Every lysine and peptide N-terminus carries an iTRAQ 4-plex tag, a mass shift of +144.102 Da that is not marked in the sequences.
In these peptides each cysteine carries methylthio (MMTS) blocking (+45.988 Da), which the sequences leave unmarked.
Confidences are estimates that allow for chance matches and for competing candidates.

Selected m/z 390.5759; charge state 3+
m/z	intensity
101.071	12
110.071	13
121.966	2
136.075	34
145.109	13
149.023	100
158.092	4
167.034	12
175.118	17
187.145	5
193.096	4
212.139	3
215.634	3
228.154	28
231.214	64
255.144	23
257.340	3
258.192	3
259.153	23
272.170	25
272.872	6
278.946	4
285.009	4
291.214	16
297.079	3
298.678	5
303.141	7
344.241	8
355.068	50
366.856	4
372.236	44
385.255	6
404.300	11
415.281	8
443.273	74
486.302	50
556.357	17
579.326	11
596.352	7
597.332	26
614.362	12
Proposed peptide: NLALQTLPR
Probability correct: 0.99
Elemental formula: C49[13C]3H92N15[15N]O14 | Calculated mass: 1168.7050 Da | Cleavages seen: 8 of 8 | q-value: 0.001 | Observed mass: 1168.706 Da | Stretches of unproven order: none
Peak annotations: 101.071 -> immonium Q, 145.109 -> tag ion, 158.092 -> y1-NH3, 175.118 -> y1, 255.144 -> y2-NH3, 259.153 -> b1, 272.170 -> y2, 298.678 -> y5-H2O++, 344.241 -> a2, 372.236 -> b2, 385.255 -> y3, 415.281 -> a3, 443.273 -> b3, 486.302 -> y4, 556.357 -> b4, 596.352 -> y5-H2O, 597.332 -> y5-NH3, 614.362 -> y5

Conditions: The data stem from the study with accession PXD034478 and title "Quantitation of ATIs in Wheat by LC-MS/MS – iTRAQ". The study covers Triticum aestivum and Triticum turgidum subsp. durum. Amylase/trypsin inhibitors (ATIs) were silenced in common wheat (Bobwhite, by RNAi) and durum wheat (Svevo, by CRISPR-Cas9 editing), and controls and silenced lines were compared by several LC-MS/MS quantitation approaches. In this iTRAQ dataset each durum or common wheat repetition combined the control cultivar (two channels) and one silenced line (two channels) in a 4-plex, fractionated into 12 high-pH fractions. Sample conditions: material: wholemeal flour (grain); extract: total extractable protein (50% 1-propanol, Tris-HCl, DTT), tryptic peptides; itraq mix: control cultivar (114, 116) and ATI-silenced line (115, 117). Peptides were produced with trypsin as the protease. Note that the instrument was Q Exactive HF.